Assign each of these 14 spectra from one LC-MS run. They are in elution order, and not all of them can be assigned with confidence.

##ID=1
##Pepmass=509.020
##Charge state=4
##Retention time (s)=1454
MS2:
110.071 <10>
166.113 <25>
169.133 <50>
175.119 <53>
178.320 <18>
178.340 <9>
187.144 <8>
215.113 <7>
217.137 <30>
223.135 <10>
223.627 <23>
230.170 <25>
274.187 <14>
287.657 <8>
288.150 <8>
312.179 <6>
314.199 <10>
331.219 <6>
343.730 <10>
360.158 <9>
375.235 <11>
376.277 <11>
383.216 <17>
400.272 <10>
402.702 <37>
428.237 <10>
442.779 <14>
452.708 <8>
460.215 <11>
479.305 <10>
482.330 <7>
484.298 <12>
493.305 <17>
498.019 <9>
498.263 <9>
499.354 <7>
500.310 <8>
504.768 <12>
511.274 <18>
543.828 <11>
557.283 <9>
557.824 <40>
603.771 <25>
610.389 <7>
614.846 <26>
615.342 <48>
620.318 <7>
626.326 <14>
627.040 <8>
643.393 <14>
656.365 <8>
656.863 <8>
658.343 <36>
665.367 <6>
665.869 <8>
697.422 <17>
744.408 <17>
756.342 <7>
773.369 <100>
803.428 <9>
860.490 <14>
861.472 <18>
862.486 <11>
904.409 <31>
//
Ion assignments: 175.119 [y1], 331.219 [y2], 166.113 [y2^2+], 223.135 [y3^2+], 287.657 [y4^2+], 402.702 [y6^2+], 460.215 [y7^2+], 603.771 [y10^2+], 499.354 [b2], 442.779 [b6^2+], 493.305 [b7^2+], 557.824 [b8^2+], 615.342 [b9^2+], 665.869 [b10^2+], 620.318 [b14^3+], 314.199 [y2-NH3], 428.237 [y3-NH3], 557.283 [y4-NH3], 482.330 [b2-NH3], 610.389 [b3-NH3], 697.422 [b4-NH3], 484.298 [b7-H2O^2+], 656.863 [b10-H2O^2+], 504.768 [p-NH3^4+], 230.170 [cleaved tag]
Potential peptides:
1. (+229.16)-RLQSIGTEN(+0.98)TEENRR - fairly high, 90%
2. (+229.16)-RLQSIGTENTEEN(+0.98)RR - very low, 5%
These differ only in where the modification sits.
Matched intensity: 40%
From protein: Fructose-bisphosphate aldolase A (ALDOA, P04075)
Taxon: Homo sapiens

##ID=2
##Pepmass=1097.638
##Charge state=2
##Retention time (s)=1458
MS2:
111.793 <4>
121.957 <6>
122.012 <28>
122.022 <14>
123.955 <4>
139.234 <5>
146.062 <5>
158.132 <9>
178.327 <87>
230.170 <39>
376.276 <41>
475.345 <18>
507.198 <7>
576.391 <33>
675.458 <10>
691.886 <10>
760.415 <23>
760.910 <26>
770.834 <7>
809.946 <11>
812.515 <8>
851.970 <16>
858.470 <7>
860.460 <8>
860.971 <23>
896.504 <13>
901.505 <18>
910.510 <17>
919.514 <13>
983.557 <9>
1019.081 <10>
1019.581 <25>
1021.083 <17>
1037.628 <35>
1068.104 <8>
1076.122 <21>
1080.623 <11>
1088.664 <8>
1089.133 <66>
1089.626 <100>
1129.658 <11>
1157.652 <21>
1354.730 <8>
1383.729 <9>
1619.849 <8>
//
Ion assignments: 376.276 [y1], 475.345 [y2], 576.391 [y3], 675.458 [y4], 812.515 [y5], 1037.628 [y8], 1157.652 [b9], 691.886 [b12^2+], 760.415 [b13^2+], 809.946 [b14^2+], 860.460 [b15^2+], 851.970 [b15-NH3^2+], 901.505 [b16-NH3^2+], 1129.658 [a9], 1089.133 [p-NH3^2+], 230.170 [cleaved tag], 760.910 [b13^2+ isotope], 1089.626 [p-NH3^2+ isotope]
Potential peptides:
1. AVAREESGK(+229.16)PGAHVTVK(+229.16) - fairly high, 90%
Matched intensity: 56%
From protein: Heterogeneous nuclear ribonucleoproteins A2/B1 (HNRNPA2B1, P22626)
Taxon: Homo sapiens

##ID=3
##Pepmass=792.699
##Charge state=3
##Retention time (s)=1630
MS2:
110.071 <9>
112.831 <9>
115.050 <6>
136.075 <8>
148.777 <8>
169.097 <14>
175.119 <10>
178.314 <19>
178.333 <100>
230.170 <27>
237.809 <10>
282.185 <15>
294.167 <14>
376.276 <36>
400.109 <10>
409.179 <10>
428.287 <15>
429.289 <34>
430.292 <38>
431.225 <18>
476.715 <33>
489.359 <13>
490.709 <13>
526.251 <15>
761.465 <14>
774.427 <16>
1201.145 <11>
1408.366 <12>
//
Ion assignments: 376.276 [y1], 489.359 [y2], 761.465 [y5], 294.167 [b2], 431.225 [b3], 409.179 [b6^2+], 490.709 [b7^2+], 110.071 [imm(H)], 136.075 [imm(Y)], 230.170 [cleaved tag]
Potential peptides:
1. HRHPEC(+57.02)YVC(+57.02)TDC(+57.02)GTNLK(+229.16) - fairly high, 90%
Matched intensity: 30%
From protein: PDZ and LIM domain protein 1 (PDLIM1, O00151)
Taxon: Homo sapiens

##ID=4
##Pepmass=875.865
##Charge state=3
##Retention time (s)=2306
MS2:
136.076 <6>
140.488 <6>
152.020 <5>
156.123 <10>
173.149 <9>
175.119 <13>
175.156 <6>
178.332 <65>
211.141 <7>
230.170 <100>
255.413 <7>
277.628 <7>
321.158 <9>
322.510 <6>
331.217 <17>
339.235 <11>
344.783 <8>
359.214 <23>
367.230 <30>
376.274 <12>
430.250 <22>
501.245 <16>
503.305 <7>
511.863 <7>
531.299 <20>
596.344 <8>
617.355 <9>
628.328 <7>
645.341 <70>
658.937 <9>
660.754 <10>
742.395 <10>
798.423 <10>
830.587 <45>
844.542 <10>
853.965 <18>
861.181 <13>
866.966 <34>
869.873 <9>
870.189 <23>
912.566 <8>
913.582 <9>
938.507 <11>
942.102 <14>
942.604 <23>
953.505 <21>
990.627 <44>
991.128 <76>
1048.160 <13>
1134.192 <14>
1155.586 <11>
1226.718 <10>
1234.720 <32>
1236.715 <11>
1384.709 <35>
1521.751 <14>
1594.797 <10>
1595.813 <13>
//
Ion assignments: 376.274 [y1], 830.587 [y3], 942.102 [y10^2+], 990.627 [y11^2+], 359.214 [b1], 430.250 [b2], 531.299 [b3], 645.341 [b4], 742.395 [b5], 938.507 [b7], 331.217 [a1], 503.305 [a3], 230.170 [cleaved tag], 942.604 [y10^2+ isotope], 991.128 [y11^2+ isotope]
Potential peptides:
1. (+229.16)-EATNPPVIQEEK(+229.16)PK(+229.16)K(+229.16) isolated at M+1 - high, 99%
Matched intensity: 46%
From protein: Protein disulfide-isomerase A3 (PDIA3, P30101)
Taxon: Homo sapiens

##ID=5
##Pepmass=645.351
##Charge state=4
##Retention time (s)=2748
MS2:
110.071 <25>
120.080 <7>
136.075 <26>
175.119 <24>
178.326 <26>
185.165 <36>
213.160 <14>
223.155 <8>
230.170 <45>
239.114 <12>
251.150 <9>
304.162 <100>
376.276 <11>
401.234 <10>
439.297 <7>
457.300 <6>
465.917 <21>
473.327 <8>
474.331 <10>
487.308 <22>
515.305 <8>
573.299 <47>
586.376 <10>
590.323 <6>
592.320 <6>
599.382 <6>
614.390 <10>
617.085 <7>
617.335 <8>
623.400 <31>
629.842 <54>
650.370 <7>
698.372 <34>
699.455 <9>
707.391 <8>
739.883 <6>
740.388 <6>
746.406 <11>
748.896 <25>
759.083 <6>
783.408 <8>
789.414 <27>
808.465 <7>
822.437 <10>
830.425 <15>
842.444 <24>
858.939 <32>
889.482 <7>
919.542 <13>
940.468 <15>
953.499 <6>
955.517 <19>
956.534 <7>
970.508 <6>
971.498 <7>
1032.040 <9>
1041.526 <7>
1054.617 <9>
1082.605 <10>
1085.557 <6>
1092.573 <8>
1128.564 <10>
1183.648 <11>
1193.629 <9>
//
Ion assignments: 175.119 [y1], 304.162 [y2], 401.234 [y6^2+], 573.299 [y10^2+], 629.842 [y11^2+], 698.372 [y12^2+], 465.917 [y12^3+], 748.896 [y13^2+], 830.425 [y14^2+], 858.939 [y15^2+], 940.468 [y16^2+], 746.406 [y17^3+], 789.414 [y18^3+], 822.437 [y19^3+], 617.085 [y19^4+], 213.160 [b2], 699.455 [b4], 919.542 [b6], 1082.605 [b7], 1183.648 [b8], 759.083 [b18^3+], 1041.526 [y9-NH3], 1128.564 [y10-NH3], 739.883 [y13-H2O^2+], 740.388 [y13-NH3^2+], 1193.629 [b19-H2O^2+], 185.165 [a2], 1054.617 [a7], 223.155 [int HL-CO], 239.114 [int TH], 251.150 [int HL], 487.308 [int EK(+229.16)], 586.376 [int VEK(+229.16)], 650.370 [int EK(+229.16)Y], 707.391 [int EK(+229.16)YG], 110.071 [imm(H)], 136.075 [imm(Y)], 230.170 [cleaved tag], 617.335 [y19^4+ isotope]
Potential peptides:
1. IVEK(+229.16)YGYTHLSAGELLRDER - high, 99%
Matched intensity: 75%
From protein: UMP-CMP kinase (CMPK1, P30085)
Taxon: Homo sapiens

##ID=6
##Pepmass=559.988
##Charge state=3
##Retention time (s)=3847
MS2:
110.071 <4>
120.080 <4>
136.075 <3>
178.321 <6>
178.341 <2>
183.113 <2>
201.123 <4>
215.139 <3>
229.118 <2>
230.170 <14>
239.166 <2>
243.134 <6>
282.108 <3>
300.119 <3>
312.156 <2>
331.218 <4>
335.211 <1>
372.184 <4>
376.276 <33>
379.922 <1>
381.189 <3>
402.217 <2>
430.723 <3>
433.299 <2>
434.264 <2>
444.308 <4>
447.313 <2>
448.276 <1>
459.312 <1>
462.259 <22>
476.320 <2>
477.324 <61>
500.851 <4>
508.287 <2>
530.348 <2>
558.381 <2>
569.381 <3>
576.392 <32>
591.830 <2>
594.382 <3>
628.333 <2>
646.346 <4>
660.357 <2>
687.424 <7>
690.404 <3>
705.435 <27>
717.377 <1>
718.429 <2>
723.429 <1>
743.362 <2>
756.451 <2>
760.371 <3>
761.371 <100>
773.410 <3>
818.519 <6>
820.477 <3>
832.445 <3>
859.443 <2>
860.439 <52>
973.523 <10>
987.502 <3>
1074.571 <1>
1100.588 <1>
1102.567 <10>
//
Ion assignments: 376.276 [y1], 477.324 [y2], 239.166 [y2^2+], 576.392 [y3], 705.435 [y4], 818.519 [y5], 331.218 [b1], 462.259 [b2], 646.346 [b4], 761.371 [b5], 860.439 [b6], 973.523 [b7], 1102.567 [b8], 459.312 [y2-H2O], 558.381 [y3-H2O], 687.424 [y4-H2O], 628.333 [b4-H2O], 743.362 [b5-H2O], 434.264 [a2], 832.445 [a6], 1074.571 [a8], 183.113 [int VT-H2O], 201.123 [int VT], 215.139 [int LE-CO], 229.118 [int EV], 243.134 [int LE], 282.108 [int PSD-H2O], 300.119 [int PSD], 230.170 [cleaved tag]
Potential peptides:
1. (+229.16)-TMPSDVLEVTK(+229.16) - high, 99%
Matched intensity: 83%
From protein: Eukaryotic initiation factor 4A-I (EIF4A1, P60842)
Taxon: Homo sapiens

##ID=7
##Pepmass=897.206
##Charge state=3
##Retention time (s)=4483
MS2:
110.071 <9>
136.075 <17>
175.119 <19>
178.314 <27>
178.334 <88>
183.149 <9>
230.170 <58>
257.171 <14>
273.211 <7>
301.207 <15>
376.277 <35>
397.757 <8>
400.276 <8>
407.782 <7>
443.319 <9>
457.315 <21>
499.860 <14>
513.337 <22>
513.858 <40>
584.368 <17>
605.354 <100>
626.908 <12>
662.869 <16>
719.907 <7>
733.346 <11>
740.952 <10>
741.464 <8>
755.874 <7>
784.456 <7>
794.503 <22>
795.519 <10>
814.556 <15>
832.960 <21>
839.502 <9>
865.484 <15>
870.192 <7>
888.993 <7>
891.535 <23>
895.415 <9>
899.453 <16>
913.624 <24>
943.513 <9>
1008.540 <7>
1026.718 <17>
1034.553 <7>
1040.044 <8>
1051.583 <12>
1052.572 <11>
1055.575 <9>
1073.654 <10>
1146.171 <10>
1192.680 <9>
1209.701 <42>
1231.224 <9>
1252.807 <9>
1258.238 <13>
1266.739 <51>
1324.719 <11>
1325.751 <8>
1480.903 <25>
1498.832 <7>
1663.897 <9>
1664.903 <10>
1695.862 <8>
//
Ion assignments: 175.119 [y1], 1209.701 [y9], 605.354 [y9^2+], 1324.719 [y10], 662.869 [y10^2+], 1663.897 [y13], 888.993 [y14^2+], 301.207 [b1], 400.276 [b2], 814.556 [b4], 407.782 [b4^2+], 913.624 [b5], 457.315 [b5^2+], 1026.718 [b6], 513.858 [b6^2+], 1252.807 [b8], 626.908 [b8^2+], 1480.903 [b10], 740.952 [b10^2+], 1258.238 [b18^2+], 1192.680 [y9-NH3], 273.211 [a1], 891.535 [p-NH3^3+], 230.170 [cleaved tag], 1664.903 [y13 isotope]
Potential peptides:
1. (+229.16)-AVGK(+229.16)VIPELN(+0.98)GK(+229.16)LTGMAFR - high, 99%
Matched intensity: 47%
From protein: Glyceraldehyde-3-phosphate dehydrogenase (GAPDH, P04406)
Taxon: Homo sapiens

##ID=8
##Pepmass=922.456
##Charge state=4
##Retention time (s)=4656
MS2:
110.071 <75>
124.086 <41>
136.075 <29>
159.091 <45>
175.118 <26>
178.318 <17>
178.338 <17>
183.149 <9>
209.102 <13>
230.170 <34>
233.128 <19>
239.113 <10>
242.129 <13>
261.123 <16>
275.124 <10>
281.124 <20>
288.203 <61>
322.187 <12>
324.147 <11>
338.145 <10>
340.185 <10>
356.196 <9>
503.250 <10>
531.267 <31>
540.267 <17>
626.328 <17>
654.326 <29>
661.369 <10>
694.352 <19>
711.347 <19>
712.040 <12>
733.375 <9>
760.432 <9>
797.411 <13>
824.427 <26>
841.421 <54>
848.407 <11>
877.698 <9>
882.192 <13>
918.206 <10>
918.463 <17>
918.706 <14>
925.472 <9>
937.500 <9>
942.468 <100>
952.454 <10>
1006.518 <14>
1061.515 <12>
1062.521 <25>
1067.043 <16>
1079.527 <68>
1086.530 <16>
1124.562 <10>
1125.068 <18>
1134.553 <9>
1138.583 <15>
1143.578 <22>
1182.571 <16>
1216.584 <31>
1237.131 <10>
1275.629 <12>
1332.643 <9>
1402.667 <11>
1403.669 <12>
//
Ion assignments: 175.118 [y1], 288.203 [y2], 694.352 [y5], 841.421 [y6], 942.468 [y7], 1079.527 [y8], 540.267 [y8^2+], 1216.584 [y9], 1402.667 [y10], 1067.043 [y14^2+], 1124.562 [y15^2+], 261.123 [b2], 503.250 [b4], 1138.583 [b10], 1086.530 [b16^2+], 1061.515 [y8-H2O], 531.267 [y8-H2O^2+], 356.196 [b3-H2O], 654.326 [b11-NH3^2+], 711.347 [b12-H2O^2+], 233.128 [a2], 918.206 [p-NH3^4+], 239.113 [int HT], 275.124 [int HH], 324.147 [int WH], 340.185 [int PIE], 733.375 [int DMEK(+229.16)], 110.071 [imm(H)], 136.075 [imm(Y)], 159.091 [imm(W)], 230.170 [cleaved tag], 918.463 [p-NH3^4+ isotope], 918.706 [p-NH3^4+ 2nd isotope], 1125.068 [y15^2+ isotope], 1403.669 [y10 isotope]
Potential peptides:
1. YPIEHGIITNWDDMEK(+229.16)IWHHTFYNELR - high, 99%
Matched intensity: 68%

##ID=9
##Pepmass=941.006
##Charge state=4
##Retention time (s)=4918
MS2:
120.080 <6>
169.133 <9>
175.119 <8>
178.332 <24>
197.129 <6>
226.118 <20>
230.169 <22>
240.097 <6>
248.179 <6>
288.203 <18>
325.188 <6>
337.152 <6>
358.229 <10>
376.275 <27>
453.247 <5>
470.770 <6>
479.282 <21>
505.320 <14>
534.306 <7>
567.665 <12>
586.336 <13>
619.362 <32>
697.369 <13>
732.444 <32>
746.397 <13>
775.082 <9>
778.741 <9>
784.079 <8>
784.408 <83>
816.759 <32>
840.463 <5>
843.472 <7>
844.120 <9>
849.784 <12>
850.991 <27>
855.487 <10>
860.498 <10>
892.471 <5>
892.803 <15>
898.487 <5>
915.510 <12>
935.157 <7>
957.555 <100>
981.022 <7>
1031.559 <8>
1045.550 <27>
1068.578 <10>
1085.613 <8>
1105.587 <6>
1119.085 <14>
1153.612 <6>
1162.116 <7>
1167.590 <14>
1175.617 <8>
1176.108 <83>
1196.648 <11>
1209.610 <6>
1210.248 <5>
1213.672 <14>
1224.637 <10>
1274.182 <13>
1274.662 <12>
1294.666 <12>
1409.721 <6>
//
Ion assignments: 376.275 [y1], 505.320 [y2], 619.362 [y3], 732.444 [y4], 860.498 [y5], 957.555 [y6], 479.282 [y6^2+], 1085.613 [y7], 1213.672 [y8], 358.229 [b1], 850.991 [b10^2+], 567.665 [b10^3+], 915.510 [b11^2+], 981.022 [b12^2+], 1045.550 [b13^2+], 697.369 [b13^3+], 1119.085 [b14^2+], 746.397 [b14^3+], 1176.108 [b15^2+], 784.408 [b15^3+], 1224.637 [b16^2+], 816.759 [b16^3+], 1274.182 [b17^2+], 849.784 [b17^3+], 892.471 [b18^3+], 935.157 [b19^3+], 843.472 [y5-NH3], 470.770 [y6-NH3^2+], 1068.578 [y7-NH3], 534.306 [y7-H2O^2+], 1196.648 [y8-NH3], 1167.590 [b15-NH3^2+], 169.133 [int PV-CO], 197.129 [int PV], 226.118 [int QP], 325.188 [int PVQ], 453.247 [int PVQQ], 120.080 [imm(F)], 230.169 [cleaved tag], 892.803 [b18^3+ isotope]
Potential peptides:
1. (+229.16)-QIIRDMEK(+229.16)LDEMEFNPVQQPQLNEK(+229.16) isolated at M+1 - high, 99%
Matched intensity: 78%
From protein: WW domain-binding protein 11 (WBP11, Q9Y2W2)
Taxon: Homo sapiens

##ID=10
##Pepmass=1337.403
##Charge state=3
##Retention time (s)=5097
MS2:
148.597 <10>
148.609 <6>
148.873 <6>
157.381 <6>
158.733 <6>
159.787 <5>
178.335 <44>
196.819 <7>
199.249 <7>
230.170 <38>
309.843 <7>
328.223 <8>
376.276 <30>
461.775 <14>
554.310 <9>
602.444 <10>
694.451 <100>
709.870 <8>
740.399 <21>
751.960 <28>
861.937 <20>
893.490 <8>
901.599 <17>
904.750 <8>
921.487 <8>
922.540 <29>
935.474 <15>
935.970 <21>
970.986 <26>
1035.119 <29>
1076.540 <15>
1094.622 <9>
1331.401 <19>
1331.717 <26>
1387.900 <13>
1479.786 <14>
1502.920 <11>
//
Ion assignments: 376.276 [y1], 602.444 [y3], 901.599 [y6], 1387.900 [y8], 694.451 [y8^2+], 1502.920 [y9], 751.960 [y9^2+], 1035.119 [y14^2+], 922.540 [b4], 461.775 [b4^2+], 1094.622 [b6], 1479.786 [b10], 740.399 [b10^2+], 861.937 [b13^2+], 935.474 [b14^2+], 970.986 [b15^2+], 1076.540 [b17^2+], 1331.401 [p-NH3^3+], 230.170 [cleaved tag], 935.970 [b14^2+ isotope]
Potential peptides:
1. (+229.16)-YGK(+229.16)DATNVGDEGGFAPNILEN(+0.98)K(+229.16)EGLELLK(+229.16) isolated at M+1 - fairly high, 90%
Matched intensity: 73%
From protein: Alpha-enolase (ENO1, P06733)
Taxon: Homo sapiens

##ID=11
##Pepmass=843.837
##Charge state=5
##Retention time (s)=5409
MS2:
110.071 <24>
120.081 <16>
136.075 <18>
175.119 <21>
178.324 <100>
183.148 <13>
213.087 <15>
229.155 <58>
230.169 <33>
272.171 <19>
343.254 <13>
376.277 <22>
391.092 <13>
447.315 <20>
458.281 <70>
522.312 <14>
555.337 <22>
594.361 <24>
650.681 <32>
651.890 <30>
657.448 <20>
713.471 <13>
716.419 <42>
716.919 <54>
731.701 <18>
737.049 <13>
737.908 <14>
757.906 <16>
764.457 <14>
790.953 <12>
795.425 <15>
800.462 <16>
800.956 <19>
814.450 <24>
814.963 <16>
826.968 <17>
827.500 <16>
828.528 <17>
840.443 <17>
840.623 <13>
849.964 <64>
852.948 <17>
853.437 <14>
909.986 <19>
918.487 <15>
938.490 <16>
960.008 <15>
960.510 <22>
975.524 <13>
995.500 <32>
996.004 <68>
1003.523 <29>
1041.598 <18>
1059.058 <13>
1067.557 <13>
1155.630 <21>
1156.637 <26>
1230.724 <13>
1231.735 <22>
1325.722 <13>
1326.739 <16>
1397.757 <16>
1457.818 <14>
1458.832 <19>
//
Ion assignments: 175.119 [y1], 594.361 [y8^2+], 737.908 [y11^2+], 795.425 [y12^2+], 852.948 [y13^2+], 960.008 [y15^2+], 1003.523 [y16^2+], 1067.557 [y17^2+], 757.906 [b11^2+], 814.450 [b12^2+], 849.964 [b13^2+], 918.487 [b14^2+], 975.524 [b15^2+], 650.681 [b15^3+], 737.049 [b17^3+], 1457.818 [y11-NH3], 1059.058 [y17-NH3^2+], 909.986 [b14-NH3^2+], 110.071 [imm(H)], 230.169 [cleaved tag], 960.510 [y15^2+ isotope], 1458.832 [y11-NH3 isotope]
Potential peptides:
1. (+229.16)-NLSQILSDREEIAHNMQSTLDDATDAWGIK(+229.16)VER isolated at M+1 - fairly high, 90%
Matched intensity: 32%
From protein: Stomatin (STOM, P27105)
Taxon: Homo sapiens

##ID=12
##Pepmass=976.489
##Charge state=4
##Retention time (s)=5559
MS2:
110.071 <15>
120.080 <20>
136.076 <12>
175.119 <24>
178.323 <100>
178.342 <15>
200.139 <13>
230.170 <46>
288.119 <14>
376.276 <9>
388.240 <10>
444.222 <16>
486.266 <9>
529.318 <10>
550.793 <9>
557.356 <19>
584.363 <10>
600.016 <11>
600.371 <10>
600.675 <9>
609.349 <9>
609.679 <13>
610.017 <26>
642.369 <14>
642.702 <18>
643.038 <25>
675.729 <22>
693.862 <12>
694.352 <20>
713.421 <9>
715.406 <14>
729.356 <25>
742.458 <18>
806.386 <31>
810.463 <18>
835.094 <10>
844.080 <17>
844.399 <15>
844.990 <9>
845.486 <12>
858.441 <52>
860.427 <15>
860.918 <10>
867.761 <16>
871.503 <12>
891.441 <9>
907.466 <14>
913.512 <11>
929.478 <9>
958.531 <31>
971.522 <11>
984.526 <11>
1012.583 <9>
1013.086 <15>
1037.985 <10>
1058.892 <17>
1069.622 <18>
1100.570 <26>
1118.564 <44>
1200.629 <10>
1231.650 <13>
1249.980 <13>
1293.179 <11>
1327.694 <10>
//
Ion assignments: 175.119 [y1], 742.458 [y7], 871.503 [y8], 958.531 [y9], 1118.564 [y10], 1231.650 [y11], 529.318 [b3], 858.441 [b6], 971.522 [b7], 1100.570 [b8], 1327.694 [b10], 1037.985 [b17^2+], 806.386 [b21^3+], 844.080 [b22^3+], 867.761 [b23^3+], 891.441 [b24^3+], 288.119 [int SEA], 110.071 [imm(H)], 230.170 [cleaved tag]
Potential peptides:
1. (+229.16)-LADDVDLEQVAN(+0.98)ETHGHVGADLAALC(+57.02)SEAALQAIR - medium, 75%

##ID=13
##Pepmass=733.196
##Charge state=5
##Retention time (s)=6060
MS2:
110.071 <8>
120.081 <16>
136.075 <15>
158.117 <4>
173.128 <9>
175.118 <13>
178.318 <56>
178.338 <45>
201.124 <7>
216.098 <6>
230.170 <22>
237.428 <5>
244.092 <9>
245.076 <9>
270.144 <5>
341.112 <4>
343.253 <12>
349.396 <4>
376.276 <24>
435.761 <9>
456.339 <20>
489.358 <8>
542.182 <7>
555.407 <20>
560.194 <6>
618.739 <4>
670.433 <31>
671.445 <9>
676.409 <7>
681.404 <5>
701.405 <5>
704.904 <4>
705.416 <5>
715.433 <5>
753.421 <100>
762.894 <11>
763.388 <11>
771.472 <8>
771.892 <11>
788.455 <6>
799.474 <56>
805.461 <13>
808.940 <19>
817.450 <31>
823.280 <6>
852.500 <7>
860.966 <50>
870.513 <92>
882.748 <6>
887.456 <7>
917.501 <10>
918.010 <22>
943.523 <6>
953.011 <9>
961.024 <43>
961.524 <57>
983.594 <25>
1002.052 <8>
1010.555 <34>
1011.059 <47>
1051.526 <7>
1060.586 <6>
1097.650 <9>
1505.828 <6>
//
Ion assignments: 175.118 [y1], 676.409 [y5], 805.461 [y6], 1051.526 [y8], 704.904 [y9^2+], 1505.828 [y10], 753.421 [y10^2+], 817.450 [y11^2+], 860.966 [y12^2+], 917.501 [y13^2+], 961.024 [y14^2+], 1010.555 [y15^2+], 343.253 [b1], 456.339 [b2], 555.407 [b3], 670.433 [b4], 799.474 [b5], 870.513 [b6], 983.594 [b7], 1097.650 [b8], 808.940 [y11-NH3^2+], 1002.052 [y15-NH3^2+], 852.500 [b6-H2O], 173.128 [int SL-CO], 201.124 [int SL], 216.098 [int SQ], 244.092 [int NE], 245.076 [int DE], 120.081 [imm(F)], 230.170 [cleaved tag], 918.010 [y13^2+ isotope], 961.524 [y14^2+ isotope], 1011.059 [y15^2+ isotope]
Potential peptides:
1. (+229.16)-LIVDEAINEDNSVVSLSQPK(+229.16)MDELQLFR isolated at M+1 - fairly high, 95%
Matched intensity: 72%
From protein: Transitional endoplasmic reticulum ATPase (VCP, P55072)
Taxon: Homo sapiens

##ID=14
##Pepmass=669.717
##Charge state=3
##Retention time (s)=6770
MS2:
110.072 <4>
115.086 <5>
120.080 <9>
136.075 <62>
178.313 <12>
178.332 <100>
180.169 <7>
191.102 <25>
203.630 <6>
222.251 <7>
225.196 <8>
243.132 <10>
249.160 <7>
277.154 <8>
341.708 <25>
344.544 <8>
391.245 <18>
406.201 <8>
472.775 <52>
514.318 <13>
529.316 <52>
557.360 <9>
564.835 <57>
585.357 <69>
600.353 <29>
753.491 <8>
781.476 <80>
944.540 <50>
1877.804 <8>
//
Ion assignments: 191.102 [y2], 514.318 [b4], 585.357 [b5], 781.476 [b7], 944.540 [b8], 557.360 [a5], 136.075 [imm(Y)]
Potential peptides:
1. (+229.16)-VGAGAPVYLAAVLEYLTA - fairly high, 90%
Matched intensity: 41%

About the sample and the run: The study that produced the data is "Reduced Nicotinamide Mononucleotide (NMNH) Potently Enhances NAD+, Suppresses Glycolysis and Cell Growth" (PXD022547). The biological source of the sample is Homo sapiens. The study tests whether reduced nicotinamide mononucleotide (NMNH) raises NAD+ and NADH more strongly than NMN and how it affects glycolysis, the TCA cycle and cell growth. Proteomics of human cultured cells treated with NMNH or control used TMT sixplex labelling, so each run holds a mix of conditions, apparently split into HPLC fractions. Conditions of this sample: material: cultured cells. Digestion enzyme: trypsin. Tandem mass spectra were obtained on Orbitrap Fusion Lumos by means of HCD fragmentation.